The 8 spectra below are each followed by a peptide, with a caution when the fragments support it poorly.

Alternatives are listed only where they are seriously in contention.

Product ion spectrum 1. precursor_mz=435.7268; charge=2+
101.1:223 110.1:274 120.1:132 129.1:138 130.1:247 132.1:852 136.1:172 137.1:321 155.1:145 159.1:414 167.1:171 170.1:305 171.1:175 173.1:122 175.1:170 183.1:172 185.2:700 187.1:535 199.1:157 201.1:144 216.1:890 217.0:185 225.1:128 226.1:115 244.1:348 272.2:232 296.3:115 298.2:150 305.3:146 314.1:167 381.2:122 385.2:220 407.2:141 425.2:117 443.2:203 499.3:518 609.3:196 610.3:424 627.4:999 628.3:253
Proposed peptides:
- GWQNSIR[+10.0083] (99%)
Formula: C31[13C]6H57N9[15N]4O11
Error: +0.8 ppm
Measured neutral mass: 869.439 Da
Fragment matches: y1 (185.2); y2 (298.2); y3 (385.2); y4 (499.3); y5 (627.4); y5²⁺ (314.1); y6²⁺ (407.2); b2 (244.1); y1-H2O (167.1); y5-H2O (609.3); a2 (216.1); immonium W (159.1); y5 M+1 (628.3)

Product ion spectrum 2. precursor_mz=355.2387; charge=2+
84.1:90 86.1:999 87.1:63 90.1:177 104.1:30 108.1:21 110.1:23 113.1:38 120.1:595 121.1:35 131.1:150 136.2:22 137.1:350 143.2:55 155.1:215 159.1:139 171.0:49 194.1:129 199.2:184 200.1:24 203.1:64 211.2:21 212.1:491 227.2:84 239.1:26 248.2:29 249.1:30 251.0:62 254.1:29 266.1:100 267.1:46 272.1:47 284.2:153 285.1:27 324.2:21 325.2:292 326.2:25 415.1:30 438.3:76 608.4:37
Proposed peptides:
- TGLIIGK[+8.0142] (99%)
Formula: C26[13C]6H60N6[15N]2O9
Error: +0.5 ppm
Source protein: Far upstream element-binding protein 1 (FUBP1, Q96AE4)
Measured neutral mass: 708.463 Da
Fragment matches: y1 (155.1); y2 (212.1); y3 (325.2); y4 (438.3); y6 (608.4); b2 (159.1); b3 (272.1); y1-H2O (137.1); y2-H2O (194.1); b3-H2O (254.1); a2 (131.1); immonium L/I (86.1)

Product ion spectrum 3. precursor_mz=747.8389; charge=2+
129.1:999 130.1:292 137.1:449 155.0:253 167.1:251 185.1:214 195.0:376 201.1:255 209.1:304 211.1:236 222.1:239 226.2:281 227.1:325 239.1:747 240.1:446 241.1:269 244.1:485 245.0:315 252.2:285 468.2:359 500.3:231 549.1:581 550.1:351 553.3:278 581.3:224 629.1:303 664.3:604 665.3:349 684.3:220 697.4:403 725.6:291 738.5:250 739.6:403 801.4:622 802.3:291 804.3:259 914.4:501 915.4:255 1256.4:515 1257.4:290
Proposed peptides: unassigned
Measured neutral mass: 1493.663 Da

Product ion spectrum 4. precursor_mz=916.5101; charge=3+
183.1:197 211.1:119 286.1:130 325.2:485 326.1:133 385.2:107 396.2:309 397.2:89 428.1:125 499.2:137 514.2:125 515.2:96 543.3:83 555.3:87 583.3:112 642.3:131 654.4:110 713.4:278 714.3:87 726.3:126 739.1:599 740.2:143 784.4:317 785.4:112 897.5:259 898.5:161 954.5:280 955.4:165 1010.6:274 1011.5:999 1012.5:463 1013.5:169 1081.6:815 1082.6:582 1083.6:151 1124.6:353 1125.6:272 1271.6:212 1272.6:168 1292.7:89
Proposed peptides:
- K[+8.0142]LAYVAAGDLAPINAFIGGLAAQEVMK[+8.0142] (99%)
Formula: C113[13C]12H203N27[15N]4O35S
Error: +0.8 ppm
Source protein: Ubiquitin-like modifier-activating enzyme 1 (UBA1, P22314)
Measured neutral mass: 2746.508 Da
Fragment matches: y2 (286.1); y3 (385.2); y4 (514.2); y5 (642.3); y6 (713.4); y7 (784.4); y9 (954.5); y10 (1011.5); y11 (1124.6); y12 (1271.6); b5 (583.3); b6 (654.4); b10 (1010.6); b11 (1081.6); b15²⁺ (739.1); y8 or b9 (897.5); y6 M+1 (714.3); y9 M+1 (955.4); y10 M+1 (1012.5); b11 M+1 (1082.6); y11 M+1 (1125.6); y12 M+1 (1272.6)

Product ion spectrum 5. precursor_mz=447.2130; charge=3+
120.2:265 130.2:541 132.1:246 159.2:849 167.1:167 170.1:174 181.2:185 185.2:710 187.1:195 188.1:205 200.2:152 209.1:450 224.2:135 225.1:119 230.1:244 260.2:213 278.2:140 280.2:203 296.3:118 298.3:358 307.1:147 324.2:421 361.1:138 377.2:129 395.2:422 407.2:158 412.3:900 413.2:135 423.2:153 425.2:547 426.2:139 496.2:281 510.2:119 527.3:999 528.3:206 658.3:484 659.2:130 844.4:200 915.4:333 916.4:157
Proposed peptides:
- TWHAWMDNIR[+10.0083] (99%)
Formula: C54[13C]6H84N14[15N]4O15S
Error: +0.4 ppm
Source protein: Valine--tRNA ligase (VARS1, P26640)
Measured neutral mass: 1338.617 Da
Fragment matches: y1 (185.2); y2 (298.3); y3 (412.3); y4 (527.3); y5 (658.3); y6 (844.4); y6²⁺ (423.2); y7 (915.4); b3 (425.2); b4 (496.2); y1-H2O (167.1); y2-H2O (280.2); y3-NH3 (395.2); y4-NH3 (510.2); a2 (260.2); b6²⁺ or b3-H2O (407.2); immonium W (159.2); y3 M+1 (413.2); b3 M+1 (426.2); y4 M+1 (528.3); y5 M+1 (659.2); y7 M+1 (916.4)

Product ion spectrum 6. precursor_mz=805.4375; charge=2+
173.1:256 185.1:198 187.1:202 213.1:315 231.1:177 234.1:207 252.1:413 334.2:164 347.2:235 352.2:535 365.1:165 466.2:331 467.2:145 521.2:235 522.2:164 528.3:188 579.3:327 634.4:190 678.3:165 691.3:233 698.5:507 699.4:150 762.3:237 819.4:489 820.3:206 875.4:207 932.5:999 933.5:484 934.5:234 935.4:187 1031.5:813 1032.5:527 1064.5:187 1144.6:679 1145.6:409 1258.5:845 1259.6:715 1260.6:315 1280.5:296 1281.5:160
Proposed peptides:
- TLHNLVIQYASQGR[+10.0083] (99%)
Formula: C64[13C]6H114N18[15N]4O21
Error: -0.4 ppm
Measured neutral mass: 1608.860 Da
Fragment matches: y1 (185.1); y5 (528.3); y6 (691.3); y7 (819.4); y8 (932.5); y9 (1031.5); y10 (1144.6); y11 (1258.5); y12²⁺ (698.5); b3 (352.2); b4 (466.2); b5 (579.3); b6 (678.3); b3-H2O (334.2); b9-H2O (1064.5); a2 (187.1); y7 M+1 (820.3); y8 M+1 (933.5); y9 M+1 (1032.5); y10 M+1 (1145.6); y11 M+1 (1259.6)

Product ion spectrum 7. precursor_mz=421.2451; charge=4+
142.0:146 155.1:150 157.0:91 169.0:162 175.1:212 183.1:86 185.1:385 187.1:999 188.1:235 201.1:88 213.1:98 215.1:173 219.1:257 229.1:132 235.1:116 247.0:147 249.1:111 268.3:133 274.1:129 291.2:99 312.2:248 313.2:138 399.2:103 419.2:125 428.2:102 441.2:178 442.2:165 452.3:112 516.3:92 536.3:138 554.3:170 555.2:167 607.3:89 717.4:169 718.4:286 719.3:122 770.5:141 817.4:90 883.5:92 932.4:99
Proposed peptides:
- FVGDPALVLNDIHK[+8.0142]K[+8.0142] (99%)
Formula: C65[13C]12H124N16[15N]4O21
Error: -1.2 ppm
Source protein: Dystroglycan 1 (DAG1, Q14118)
Measured neutral mass: 1680.951 Da
Fragment matches: y1 (155.1); y2 (291.2); y3 (428.2); y6 (770.5); y7 (883.5); y13²⁺ (718.4); b2 (247.0); b4 (419.2); b5 (516.3); y2-NH3 (274.1); b2-H2O (229.1); a2 (219.1)

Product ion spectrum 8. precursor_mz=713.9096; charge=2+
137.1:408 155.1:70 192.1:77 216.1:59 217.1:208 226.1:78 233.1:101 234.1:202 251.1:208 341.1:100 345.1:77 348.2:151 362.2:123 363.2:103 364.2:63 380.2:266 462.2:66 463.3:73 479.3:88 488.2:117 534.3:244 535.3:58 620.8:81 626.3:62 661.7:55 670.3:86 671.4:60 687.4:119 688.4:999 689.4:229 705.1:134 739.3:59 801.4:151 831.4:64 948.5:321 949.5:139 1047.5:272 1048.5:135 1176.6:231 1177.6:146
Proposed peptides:
- NK[+8.0142]EVFIPQDGK[+8.0142]K[+8.0142] (99%)
Formula: C45[13C]18H103N11[15N]6O19
Error: +0.3 ppm
Source protein: Cysteine--tRNA ligase, cytoplasmic (CARS1, P49589)
Measured neutral mass: 1425.805 Da
Fragment matches: y1 (155.1); y3 (348.2); y4 (463.3); y6 (688.4); y6²⁺ (345.1); y7 (801.4); y8 (948.5); y9 (1047.5); y10 (1176.6); b2 (251.1); b3 (380.2); b4 (479.3); b5 (626.3); b6 (739.3); y1-H2O (137.1); y6-H2O (670.3); b2-H2O (233.1); b2-NH3 (234.1); b3-H2O (362.2); b4-NH3 (462.2); prec-H2O²⁺ (705.1); y6 M+1 (689.4); y8 M+1 (949.5); y9 M+1 (1048.5); y10 M+1 (1177.6)

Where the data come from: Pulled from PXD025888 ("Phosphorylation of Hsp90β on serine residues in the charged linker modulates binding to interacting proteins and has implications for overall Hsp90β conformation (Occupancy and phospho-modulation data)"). The sample derives from Homo sapiens. Hsp90β immunopurified, SDS-PAGE, trypsin/LysC digestion, SILAC heavy reference mixed 1:1; or miST digestion with TiO2 phosphopeptide enrichment. Orbitrap Fusion, nanoLC C18, PRM or DDA. The instrument in this experiment was Orbitrap Fusion. Fragment m/z values are accurate only to about 0.5.